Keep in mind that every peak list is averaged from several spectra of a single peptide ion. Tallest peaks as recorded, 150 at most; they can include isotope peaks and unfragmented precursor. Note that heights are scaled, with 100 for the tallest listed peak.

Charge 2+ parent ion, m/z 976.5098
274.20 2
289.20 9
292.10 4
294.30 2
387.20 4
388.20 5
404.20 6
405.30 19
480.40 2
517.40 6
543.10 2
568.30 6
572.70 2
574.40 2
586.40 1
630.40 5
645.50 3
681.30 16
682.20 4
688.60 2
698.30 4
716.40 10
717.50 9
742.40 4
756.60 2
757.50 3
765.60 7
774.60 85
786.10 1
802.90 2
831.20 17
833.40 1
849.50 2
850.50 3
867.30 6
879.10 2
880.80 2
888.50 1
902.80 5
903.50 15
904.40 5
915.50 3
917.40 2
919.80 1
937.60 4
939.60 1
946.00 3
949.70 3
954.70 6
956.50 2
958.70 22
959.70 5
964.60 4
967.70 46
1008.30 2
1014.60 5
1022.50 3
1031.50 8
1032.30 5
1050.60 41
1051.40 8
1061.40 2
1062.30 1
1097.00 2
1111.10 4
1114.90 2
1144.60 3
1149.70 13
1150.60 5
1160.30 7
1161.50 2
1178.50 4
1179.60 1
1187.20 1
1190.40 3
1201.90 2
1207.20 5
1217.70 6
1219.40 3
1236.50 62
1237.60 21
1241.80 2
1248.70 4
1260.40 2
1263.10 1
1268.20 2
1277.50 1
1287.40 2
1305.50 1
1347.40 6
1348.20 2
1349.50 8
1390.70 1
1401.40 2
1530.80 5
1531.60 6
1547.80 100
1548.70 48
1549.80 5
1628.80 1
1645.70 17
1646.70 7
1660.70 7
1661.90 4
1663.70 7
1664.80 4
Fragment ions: 289.20 y_2 +NR | 404.20 y_3 +D | 517.40 y_4 +I | 630.40 y_5 +L | 903.50 y_8 +EGS | 1050.60 y_9 +F | 1149.70 y_10 +V | 1236.50 y_11 +S | 1547.80 y_14 +PTI | 831.20 y_15++ +I | 292.10 b_2 +QY | 405.30 b_3 +I | 716.40 b_6 +PTI | 1178.50 b_10 | 1663.70 b_15 | 757.50 y_7-NH3 | 274.20 b_2-H2O | 388.20 b_3-NH3 | 698.30 b_6-H2O | 1031.50 b_9-H2O | 1217.70 b_11-H2O | 1645.70 b_15-H2O | 774.60 y_7 or y_14++ | 967.70 precursor-H2O++ | 904.40 y_8 13C | 1032.30 b_9-H2O 13C | 1051.40 y_9 13C | 1179.60 b_10 13C | 1237.60 y_11 13C | 1548.70 y_14 13C | 1646.70 b_15-H2O 13C | 1664.80 b_15 13C
Sequence: QYIPTISVFEGSLIDNR
Match probability: 99%
Could also be: none found
Elemental formula: C88H138N22O28
Monoisotopic mass: 1951.0051 Da
Intensity explained: 69%
Organism: Schizosaccharomyces pombe
Residues whose order the peaks leave open: Q1-Y2, P4-I6, G11-S12, N16-R17

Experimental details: The sample originates from Schizosaccharomyces pombe. Fragmented using CID. The fragment scans are low resolution (about ±0.5 m/z).